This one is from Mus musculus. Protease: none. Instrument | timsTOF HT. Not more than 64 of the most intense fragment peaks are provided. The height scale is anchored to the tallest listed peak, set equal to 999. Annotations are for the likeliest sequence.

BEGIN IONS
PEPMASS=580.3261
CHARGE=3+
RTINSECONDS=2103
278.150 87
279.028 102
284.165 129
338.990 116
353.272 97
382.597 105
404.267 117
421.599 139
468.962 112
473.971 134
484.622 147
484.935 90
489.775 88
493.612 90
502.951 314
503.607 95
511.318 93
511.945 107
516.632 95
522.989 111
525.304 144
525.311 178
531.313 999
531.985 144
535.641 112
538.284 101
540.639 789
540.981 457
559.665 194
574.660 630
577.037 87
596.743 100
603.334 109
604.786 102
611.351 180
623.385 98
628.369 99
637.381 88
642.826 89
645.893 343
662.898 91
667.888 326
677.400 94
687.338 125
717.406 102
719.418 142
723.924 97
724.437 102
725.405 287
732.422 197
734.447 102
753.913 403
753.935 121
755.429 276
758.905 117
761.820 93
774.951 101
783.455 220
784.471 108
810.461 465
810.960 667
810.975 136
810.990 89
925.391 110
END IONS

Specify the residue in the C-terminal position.
T (threonine).

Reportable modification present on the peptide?
Yes, the peptide carries acetylation on the N-terminus.

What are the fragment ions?
404.267	int. KKF
574.660	parent-NH3+++
611.351	b9++
667.888	b10++
719.418	y12++
725.405	b11++
753.913	b12++
774.951	y13-NH3++
783.455	y13++
810.461	b13++
810.960	b13++ iso1

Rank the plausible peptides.
(ac)-MKKFNFRKVLDGLT
Confidence: near certain, 99%

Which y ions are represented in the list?
y12 and y13.